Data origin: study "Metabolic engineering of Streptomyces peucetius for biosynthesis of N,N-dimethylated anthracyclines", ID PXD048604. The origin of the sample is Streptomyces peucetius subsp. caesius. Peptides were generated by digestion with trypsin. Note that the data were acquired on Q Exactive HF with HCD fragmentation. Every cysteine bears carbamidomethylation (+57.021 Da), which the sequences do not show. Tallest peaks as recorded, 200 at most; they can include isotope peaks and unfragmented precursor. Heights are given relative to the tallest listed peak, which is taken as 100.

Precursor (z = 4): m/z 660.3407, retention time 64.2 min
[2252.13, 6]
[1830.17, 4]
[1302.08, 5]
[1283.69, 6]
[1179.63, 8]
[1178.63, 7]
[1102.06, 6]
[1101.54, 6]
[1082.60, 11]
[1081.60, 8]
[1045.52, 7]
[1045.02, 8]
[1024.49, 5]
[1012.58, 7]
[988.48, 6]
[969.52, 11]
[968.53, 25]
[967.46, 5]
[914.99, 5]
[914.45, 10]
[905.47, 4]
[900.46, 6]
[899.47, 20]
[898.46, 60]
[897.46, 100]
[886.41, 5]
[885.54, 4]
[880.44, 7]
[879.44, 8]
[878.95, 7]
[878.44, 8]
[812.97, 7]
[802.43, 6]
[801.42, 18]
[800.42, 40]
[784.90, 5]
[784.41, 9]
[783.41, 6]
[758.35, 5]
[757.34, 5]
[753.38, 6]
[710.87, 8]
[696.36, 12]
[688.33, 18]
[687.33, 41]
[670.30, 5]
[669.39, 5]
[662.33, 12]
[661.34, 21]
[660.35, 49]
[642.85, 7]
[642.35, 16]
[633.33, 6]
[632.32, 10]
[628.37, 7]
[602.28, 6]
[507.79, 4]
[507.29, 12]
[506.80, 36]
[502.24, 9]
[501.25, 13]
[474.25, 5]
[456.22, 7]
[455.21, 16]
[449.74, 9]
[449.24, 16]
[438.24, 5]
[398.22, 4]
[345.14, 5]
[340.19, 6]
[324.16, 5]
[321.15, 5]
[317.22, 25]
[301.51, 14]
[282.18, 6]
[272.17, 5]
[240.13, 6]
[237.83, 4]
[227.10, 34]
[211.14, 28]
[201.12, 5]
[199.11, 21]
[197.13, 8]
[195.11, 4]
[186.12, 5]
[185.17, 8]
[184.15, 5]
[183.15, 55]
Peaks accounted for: {"183.15": "a2", "184.15": "a2+i", "211.14": "b2", "317.22": "y3", "340.19": "int PEL", "455.21": "int PELD", "456.22": "int PELD+i", "474.25": "y13(3+)", "506.80": "y9(2+)", "507.29": "y9(2+)+i", "507.79": "y9(2+)+2i", "602.28": "int PELDF", "628.37": "y6", "642.35": "y12(2+)", "642.85": "y12(2+)+i", "710.87": "y13(2+)", "784.41": "y14(2+)", "878.44": "y16(2+)", "878.95": "y16(2+)+i", "879.44": "y16(2+)+2i", "1012.58": "y9", "1045.02": "y19(2+)", "1045.52": "y19(2+)+i", "1101.54": "y20(2+)", "1283.69": "y12"}
Likeliest peptide: LPPELDFAGMFHGVDERVPVDGLK
Probability correct: 0.90
Elemental formula: C120H184N30O35S | Mass error: +2.9 ppm | Share of listed intensity explained: 28% | Protein's organism: Streptomyces peucetius | Observed mass: 2637.334 Da | Stretches of unproven order: L1-P2, P3-E4, D6-A8, G9-M10, G13-D15, E16-V18, P19-D21, G22-K24